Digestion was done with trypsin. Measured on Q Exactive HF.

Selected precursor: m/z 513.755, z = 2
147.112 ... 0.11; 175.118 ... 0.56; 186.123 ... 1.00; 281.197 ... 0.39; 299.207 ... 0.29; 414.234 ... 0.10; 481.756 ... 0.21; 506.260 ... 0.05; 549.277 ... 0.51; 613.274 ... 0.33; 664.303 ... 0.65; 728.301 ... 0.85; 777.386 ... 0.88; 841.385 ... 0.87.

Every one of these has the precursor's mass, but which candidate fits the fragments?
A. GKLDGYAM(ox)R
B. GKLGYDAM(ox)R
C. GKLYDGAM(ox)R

The peptide is GKLDGYAM(ox)R (A).

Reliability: 99%
Ions assigned: 175.12: y1, 613.27: y5, 728.30: y6, 841.39: y7, 186.12: b2, 299.21: b3, 414.23: b4, 549.28: y5-CH4SO, 664.30: y6-CH4SO, 777.39: y7-CH4SO, 281.20: b3-H2O, 481.76: precursor-CH4SO^2